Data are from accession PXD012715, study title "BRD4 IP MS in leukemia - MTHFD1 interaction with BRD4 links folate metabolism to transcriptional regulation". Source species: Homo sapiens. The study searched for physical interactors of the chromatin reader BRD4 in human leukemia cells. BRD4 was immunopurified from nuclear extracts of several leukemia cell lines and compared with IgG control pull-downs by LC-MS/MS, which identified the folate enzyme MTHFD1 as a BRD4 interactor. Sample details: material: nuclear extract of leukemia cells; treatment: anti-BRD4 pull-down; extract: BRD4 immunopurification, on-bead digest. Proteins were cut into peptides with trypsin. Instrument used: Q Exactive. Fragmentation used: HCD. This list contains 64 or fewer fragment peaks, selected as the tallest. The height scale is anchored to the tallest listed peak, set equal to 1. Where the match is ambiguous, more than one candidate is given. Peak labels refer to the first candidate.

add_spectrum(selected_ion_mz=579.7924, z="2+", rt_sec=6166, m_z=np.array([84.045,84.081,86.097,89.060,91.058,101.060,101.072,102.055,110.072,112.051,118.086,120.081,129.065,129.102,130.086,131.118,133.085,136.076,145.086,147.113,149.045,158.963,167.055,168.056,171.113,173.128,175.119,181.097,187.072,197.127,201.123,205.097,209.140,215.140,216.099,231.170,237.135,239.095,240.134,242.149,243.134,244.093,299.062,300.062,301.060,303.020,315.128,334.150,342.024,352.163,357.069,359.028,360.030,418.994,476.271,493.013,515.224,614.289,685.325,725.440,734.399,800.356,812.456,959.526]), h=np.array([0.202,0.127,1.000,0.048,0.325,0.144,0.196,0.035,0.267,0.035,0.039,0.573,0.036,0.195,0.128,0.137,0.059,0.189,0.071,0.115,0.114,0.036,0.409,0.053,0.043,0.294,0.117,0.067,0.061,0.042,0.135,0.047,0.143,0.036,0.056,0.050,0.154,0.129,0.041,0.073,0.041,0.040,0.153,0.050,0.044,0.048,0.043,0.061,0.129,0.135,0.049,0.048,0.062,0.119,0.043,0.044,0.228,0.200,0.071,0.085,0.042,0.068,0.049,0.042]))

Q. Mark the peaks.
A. y1 = 118.086, y2 = 231.170, b2 = 237.135, b3 = 352.163, b4 = 515.224, b5 = 614.289, b6 = 685.325, b7 = 800.356, b3-H2O = 334.150, a2 = 209.140, int(ADQ) = 315.128, imm(Q-NH3) = 84.045, imm(L/I) = 86.097, imm(Q) = 101.072, imm(H) = 110.072, imm(Y) = 136.076

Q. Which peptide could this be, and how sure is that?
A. HVDYVADQIV
Match confidence: firm

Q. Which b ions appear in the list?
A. b2, b3, b4, b5, b6 and b7.

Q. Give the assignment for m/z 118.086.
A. The peak at m/z 118.086 is the ion y1, which here means the last residue (V), charge 1+.

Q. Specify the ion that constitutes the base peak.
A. Peak m/z 86.097 -> imm(L/I): the immonium ion of leucine or isoleucine.

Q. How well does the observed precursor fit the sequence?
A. The computed m/z is 579.7931; the error is therefore -1.2 ppm.